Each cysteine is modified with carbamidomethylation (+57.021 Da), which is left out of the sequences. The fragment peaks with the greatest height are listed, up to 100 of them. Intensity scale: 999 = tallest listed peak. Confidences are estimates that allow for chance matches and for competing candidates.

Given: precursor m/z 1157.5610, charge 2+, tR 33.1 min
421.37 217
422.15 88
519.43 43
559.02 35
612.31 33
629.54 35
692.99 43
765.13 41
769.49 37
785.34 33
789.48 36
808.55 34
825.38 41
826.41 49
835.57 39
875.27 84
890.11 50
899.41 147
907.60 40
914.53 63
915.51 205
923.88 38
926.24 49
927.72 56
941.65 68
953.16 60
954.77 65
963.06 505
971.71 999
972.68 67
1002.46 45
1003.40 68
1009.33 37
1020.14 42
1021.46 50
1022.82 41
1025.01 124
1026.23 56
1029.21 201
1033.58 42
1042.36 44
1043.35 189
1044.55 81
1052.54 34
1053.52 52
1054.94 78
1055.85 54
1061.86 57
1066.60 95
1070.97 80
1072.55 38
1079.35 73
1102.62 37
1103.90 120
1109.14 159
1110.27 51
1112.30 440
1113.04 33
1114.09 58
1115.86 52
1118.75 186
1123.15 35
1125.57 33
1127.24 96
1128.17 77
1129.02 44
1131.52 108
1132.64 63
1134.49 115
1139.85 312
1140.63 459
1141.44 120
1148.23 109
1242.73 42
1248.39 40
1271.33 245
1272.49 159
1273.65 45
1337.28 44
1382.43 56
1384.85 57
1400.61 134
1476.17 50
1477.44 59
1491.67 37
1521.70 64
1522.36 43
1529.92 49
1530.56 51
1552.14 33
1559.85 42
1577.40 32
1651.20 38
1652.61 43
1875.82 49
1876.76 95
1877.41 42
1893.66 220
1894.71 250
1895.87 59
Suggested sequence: GLSDKQREEHYFCKDFVR
Estimated probability: 99%
Modified residues: only the fixed ones; Matched intensity: 33%; Bond coverage: 7 of 17; From protein: ADP-ribose glycohydrolase MACROD1 (MACROD1, Q9BQ69); Measured neutral mass: 2313.107 Da; Residues whose order the peaks leave open: G1-L2, D4-R7, Y11-D15, F16-R18
Identified fragments:
421.37: y3
612.31: b6-17
785.34: b7
914.53: b8
971.71: y14^2 or y7
1029.21: y15^2
1043.35: b9
1044.55: b9 13C
1072.55: y16^2
1134.49: y8
1148.23: precursor-18^2
1271.33: y9
1272.49: y9 13C
1400.61: y10
1875.82: b15-18
1876.76: b15-17
1893.66: b15
1894.71: b15 13C

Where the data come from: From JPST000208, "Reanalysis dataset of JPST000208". The sample is from Homo sapiens. Proteins were digested with trypsin. MS instrument: LTQ Orbitrap Velos. Fragment masses are of low resolution, good to about 0.5 m/z.